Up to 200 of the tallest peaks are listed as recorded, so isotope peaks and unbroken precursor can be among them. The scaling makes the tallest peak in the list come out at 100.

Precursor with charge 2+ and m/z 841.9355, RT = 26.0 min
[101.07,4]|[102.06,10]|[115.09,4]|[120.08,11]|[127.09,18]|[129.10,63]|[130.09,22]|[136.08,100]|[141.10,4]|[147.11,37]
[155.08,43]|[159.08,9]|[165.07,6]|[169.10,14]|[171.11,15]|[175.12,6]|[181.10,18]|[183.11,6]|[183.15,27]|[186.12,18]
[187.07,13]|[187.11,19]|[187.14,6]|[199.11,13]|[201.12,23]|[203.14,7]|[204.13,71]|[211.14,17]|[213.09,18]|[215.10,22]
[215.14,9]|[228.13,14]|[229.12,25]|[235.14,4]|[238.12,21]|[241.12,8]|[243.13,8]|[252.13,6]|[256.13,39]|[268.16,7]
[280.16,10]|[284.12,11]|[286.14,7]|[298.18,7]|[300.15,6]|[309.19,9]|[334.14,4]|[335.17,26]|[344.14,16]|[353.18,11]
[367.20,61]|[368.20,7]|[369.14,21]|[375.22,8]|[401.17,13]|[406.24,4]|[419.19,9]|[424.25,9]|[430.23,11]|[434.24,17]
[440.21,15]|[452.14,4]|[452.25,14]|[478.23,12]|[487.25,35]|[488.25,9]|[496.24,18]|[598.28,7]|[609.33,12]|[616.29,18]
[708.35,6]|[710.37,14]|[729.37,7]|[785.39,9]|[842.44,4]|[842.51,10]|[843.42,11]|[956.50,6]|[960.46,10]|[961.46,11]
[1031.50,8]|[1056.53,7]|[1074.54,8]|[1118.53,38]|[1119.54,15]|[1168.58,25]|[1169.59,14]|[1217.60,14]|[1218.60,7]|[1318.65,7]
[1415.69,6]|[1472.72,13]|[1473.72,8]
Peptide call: LPGPTVSASYTLEYGK (confidence 0.99)
PTMs: none
Theoretical neutral mass: 1681.8563 Da
Error: +0.1 ppm
Bond coverage: 14 of 15
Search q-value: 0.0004
Protein match: Adenine phosphoribosyltransferase (APRT, F6RHD5)
Position in protein: 96-111
Neutral mass: 1681.856 Da
Stretches of unproven order: S9-Y10
Peaks accounted for: 102.06 is imm(E), 129.10 is y1-H2O, 130.09 is y1-NH3, 136.08 is imm(Y), 147.11 is y1, 183.15 is a2, 186.12 is y2-H2O, 187.11 is y2-NH3, 204.13 is y2, 211.14 is b2, 238.12 is GPT-H2O internal, 252.13 is PGP internal, 256.13 is GPT internal, 268.16 is b3, 280.16 is PTV-H2O internal, 298.18 is PTV internal, 353.18 is PGPT internal, 367.20 is y3, 368.20 is y3 isotope, 452.25 is PGPTV internal, 478.23 is y4-H2O, 496.24 is y4, 609.33 is y5, 708.35 is y13 2+, 710.37 is y6, 785.39 is y15 2+, 960.46 is y8, 961.46 is y8 isotope, 1031.50 is y9, 1056.53 is b11-H2O, 1074.54 is b11, 1118.53 is y10, 1119.54 is y10 isotope, 1217.60 is y11, 1218.60 is y11 isotope, 1318.65 is y12, 1415.69 is y13, 1472.72 is y14, 1473.72 is y14 isotope

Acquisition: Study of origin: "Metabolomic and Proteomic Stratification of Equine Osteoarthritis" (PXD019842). The biological material was derived from Equus caballus. The sample: material: synovial fluid; extract: ProteoMiner depleted. The proteins were cleaved with trypsin. The mass spectrometer used for acquisition was Q Exactive.